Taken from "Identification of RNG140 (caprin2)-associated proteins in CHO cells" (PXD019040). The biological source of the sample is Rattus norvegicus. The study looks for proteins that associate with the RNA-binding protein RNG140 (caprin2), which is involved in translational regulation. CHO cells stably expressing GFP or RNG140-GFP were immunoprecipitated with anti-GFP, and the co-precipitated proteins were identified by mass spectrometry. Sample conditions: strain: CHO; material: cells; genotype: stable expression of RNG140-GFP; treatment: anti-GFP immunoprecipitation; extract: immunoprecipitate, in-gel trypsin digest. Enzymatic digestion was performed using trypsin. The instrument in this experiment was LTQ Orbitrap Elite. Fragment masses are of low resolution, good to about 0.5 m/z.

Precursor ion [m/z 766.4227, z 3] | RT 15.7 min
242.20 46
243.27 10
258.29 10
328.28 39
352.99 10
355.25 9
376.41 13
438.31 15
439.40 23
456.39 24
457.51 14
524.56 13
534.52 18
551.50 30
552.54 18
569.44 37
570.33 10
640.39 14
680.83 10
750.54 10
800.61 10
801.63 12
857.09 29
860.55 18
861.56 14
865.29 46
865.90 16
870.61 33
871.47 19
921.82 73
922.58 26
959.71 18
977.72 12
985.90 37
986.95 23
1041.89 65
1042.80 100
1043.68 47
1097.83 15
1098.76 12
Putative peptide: TILQIQYVLQNLTQ[Deamidated]EHVQK (toss-up); else TILQIQYVLQNLTQEHVQ[Deamidated]K (long shot); else TILQIQYVLQN[Deamidated]LTQEHVQK (long shot); else TILQIQYVLQ[Deamidated]NLTQEHVQK (long shot)
The doubt is over which residue is modified.
Protein: Caprin family member 2 (Caprin2, A0ABK0M449)
Species: Rattus norvegicus
Peak identities under the best match:
m/z 258.29: y2-NH3
m/z 328.28: b3
m/z 438.31: b4-H2O
m/z 439.40: b4-NH3
m/z 456.39: b4
m/z 534.52: y13+++
m/z 551.50: b5-H2O
m/z 569.44: b5
m/z 570.33: b5 13C
m/z 640.39: y5
m/z 860.55: b7
m/z 865.29: y14++
m/z 870.61: y7
m/z 871.47: y7 13C
m/z 921.82: y15++
m/z 959.71: b8
m/z 985.90: y16++
m/z 1041.89: y17++